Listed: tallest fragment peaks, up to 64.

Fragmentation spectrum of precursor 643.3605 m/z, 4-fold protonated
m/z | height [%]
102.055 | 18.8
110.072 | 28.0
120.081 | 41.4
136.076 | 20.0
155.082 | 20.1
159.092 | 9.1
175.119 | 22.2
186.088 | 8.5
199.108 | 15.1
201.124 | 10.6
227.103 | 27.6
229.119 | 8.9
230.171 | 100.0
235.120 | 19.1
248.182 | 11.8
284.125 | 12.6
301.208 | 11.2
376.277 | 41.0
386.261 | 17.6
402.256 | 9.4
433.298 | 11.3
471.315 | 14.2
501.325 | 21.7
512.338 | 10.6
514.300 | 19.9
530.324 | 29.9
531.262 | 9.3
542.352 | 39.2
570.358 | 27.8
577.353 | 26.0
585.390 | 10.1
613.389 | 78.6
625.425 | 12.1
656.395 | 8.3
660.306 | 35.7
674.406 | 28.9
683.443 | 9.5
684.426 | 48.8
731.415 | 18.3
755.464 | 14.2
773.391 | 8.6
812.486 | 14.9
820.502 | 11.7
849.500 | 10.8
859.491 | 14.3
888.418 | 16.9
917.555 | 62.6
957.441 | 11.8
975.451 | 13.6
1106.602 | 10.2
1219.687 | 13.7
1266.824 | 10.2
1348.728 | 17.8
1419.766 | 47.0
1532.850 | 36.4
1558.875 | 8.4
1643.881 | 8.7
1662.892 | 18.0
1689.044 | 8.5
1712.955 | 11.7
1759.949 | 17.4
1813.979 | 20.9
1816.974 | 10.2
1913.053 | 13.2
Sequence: [+229.1629]-ALGAAAAGPELAELQEMWK[+229.1629]R (0.99)
Monoisotopic mass: 2569.4092 Da
Matched intensity: 39%
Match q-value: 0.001
From protein: Spectrin beta chain, non-erythrocytic 2 (SPTBN2, O15020)
Position in protein: 1553-1572
Species: Homo sapiens
Neutral mass: 2569.413 Da
Order not shown by the fragments: L2-G3, P9-E10, Q15-E16, M17-K19
Marked peaks:
- 175.12: y1
- 849.50: y4
- 1106.60: y6
- 1219.69: y7
- 1348.73: y8
- 1419.77: y9
- 1532.85: y10
- 301.21: b1
- 471.32: b3
- 542.35: b4
- 613.39: b5
- 684.43: b6
- 755.46: b7
- 812.49: b8
- 1643.88: y11-H2O
- 284.13: int. GPE
- 102.06: immonium E
- 159.09: immonium W
- 230.17: intact tag

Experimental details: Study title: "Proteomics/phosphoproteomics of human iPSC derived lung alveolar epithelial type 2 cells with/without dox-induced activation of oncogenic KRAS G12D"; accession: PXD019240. The specimen is from Homo sapiens. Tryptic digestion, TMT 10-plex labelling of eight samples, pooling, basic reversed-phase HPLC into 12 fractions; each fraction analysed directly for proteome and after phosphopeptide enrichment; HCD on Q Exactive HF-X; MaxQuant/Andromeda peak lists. Recorded for this sample: strain: iPSC line with NKX2-1 GFP and SFTPC tdTomato reporters; material: iPSC-derived alveolar epithelial type 2 cells; genotype: doxycycline-inducible KRAS G12D in AAVS1; extract: whole proteome; tmt mix: doxycycline vs vehicle. Proteins were digested with trypsin. The data come from Q Exactive HF-X. The software merged each recognised isotope cluster into one peak at charge 1.